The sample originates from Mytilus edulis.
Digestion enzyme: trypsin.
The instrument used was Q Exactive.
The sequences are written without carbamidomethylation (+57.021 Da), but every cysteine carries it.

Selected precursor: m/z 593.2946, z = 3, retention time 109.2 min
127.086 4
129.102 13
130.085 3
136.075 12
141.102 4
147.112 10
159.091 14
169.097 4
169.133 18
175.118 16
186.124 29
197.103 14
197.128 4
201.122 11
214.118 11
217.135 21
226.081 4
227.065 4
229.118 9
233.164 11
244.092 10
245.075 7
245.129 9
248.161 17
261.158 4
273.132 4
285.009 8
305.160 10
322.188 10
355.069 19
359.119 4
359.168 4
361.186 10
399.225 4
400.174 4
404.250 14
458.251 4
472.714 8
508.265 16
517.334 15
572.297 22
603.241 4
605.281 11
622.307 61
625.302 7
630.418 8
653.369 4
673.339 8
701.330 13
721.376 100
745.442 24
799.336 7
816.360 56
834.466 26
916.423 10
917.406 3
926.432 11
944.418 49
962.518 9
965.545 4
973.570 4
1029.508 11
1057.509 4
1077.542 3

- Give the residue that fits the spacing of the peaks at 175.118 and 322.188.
  The peaks are 147.070 apart, matching phenylalanine (F) with residue mass 147.068.

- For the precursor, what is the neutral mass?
  In daltons, 1776.862, from (m/z − 1.00728) × 3.

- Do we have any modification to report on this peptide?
  No.

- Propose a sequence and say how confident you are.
  GRPFNEDQIVNWFR
Posterior probability: 99%

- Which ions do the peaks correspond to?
  175.118: y(1)+ | 322.188: y(2)+ | 508.265: y(3)+ | 622.307: y(4)+ | 721.376: y(5)+ | 834.466: y(6)+ | 962.518: y(7)+ | 1077.542: y(8)+ | 458.251: b(4)+ | 572.297: b(5)+ | 701.330: b(6)+ | 816.360: b(7)+ | 944.418: b(8)+ | 472.714: b(8)++ | 1057.509: b(9)+ | 305.160: y(2)-NH3+ | 605.281: y(4)-NH3+ | 197.103: b(2)-NH3+ | 799.336: b(7)-NH3+ | 400.174: b(7)-NH3++ | 673.339: a(6)+ | 916.423: a(8)+ | 1029.508: a(9)+ | 186.124: internal-VN-CO | 214.118: internal-VN | 217.135: internal-PF-CO | 226.081: internal-NE-H2O | 227.065: internal-ED-H2O | 244.092: internal-NE | 245.075: internal-ED | 245.129: internal-PF | 359.119: internal-NED | 359.168: internal-PFN | 603.241: internal-PFNED | 159.091: imm(W)

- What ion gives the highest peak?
  The peak at m/z 721.376 comes from y(5)+, that is, the last 5 residues (VNWFR), charge 1+.